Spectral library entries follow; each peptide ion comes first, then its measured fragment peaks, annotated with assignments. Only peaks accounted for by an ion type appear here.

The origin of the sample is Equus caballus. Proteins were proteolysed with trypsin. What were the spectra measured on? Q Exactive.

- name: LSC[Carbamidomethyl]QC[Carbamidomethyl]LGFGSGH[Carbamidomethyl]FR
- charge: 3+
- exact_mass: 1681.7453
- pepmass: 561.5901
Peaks
133.043 83 immonium C(cam)
158.092 20 y1-NH3
173.129 41 a2
175.119 86 y1
201.124 20 b2
322.187 43 y2
331.143 17 internal-C[Carbamidomethyl]LG
343.143 19 b3-H2O
449.127 14 internal-C[Carbamidomethyl]QC[Carbamidomethyl]
516.268 13 y3
573.292 22 y4
660.321 29 y5
700.315 12 y6-NH3
717.343 88 y6
864.410 26 y7
921.434 100 y8
1034.517 22 y9
1194.548 17 y10
P(correct): 0.90

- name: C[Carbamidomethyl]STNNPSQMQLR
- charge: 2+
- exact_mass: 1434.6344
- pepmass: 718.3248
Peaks
133.043 19 a1
158.093 11 y1-NH3
175.119 69 y1
216.098 9 internal-TN
220.075 25 a2
230.060 19 b2-H2O
248.071 21 b2
288.203 54 y2
331.108 23 b3-H2O
416.262 15 y3
547.302 17 y4
675.358 12 y5
762.392 17 y6
859.446 100 y7
973.489 19 y8
1087.534 10 y9
1188.578 11 y10
P(correct): 0.99